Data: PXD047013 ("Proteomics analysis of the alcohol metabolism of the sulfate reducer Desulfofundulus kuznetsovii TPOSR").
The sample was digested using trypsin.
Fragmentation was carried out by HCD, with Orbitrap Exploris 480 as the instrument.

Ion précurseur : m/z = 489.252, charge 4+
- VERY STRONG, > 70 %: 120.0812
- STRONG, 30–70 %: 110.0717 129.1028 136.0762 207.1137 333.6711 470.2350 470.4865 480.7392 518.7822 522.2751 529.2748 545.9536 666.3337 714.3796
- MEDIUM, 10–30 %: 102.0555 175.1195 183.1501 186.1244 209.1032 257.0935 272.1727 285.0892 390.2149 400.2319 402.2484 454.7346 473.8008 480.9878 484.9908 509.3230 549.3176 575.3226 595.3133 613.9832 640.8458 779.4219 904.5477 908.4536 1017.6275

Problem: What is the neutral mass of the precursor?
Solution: Multiplying (m/z − 1.00728) by 4 gives a neutral mass of 1952.979 Da.

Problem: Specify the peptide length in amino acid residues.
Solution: Residues: 16.

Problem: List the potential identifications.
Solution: NGFAHFMLKEIHEQPR [high]

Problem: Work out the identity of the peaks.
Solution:
mz,ion
102.0555,Imm-E
110.0717,Imm-H
120.0812,Imm-F
175.1195,y1+
209.1032,int AH
272.1727,y2+
333.6711,y5++
390.2149,y6++
400.2319,y3+
454.7346,y7++
484.9908,precursor-NH3++++
518.7822,y8++
522.2751,y12+++
529.2748,y4+
545.9536,y13+++
575.3226,y9++
613.9832,y15+++
640.8458,y10++
666.3337,y5+
714.3796,y11++
779.4219,y6+
908.4536,y7+

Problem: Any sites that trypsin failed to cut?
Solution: 1 in total, after K9.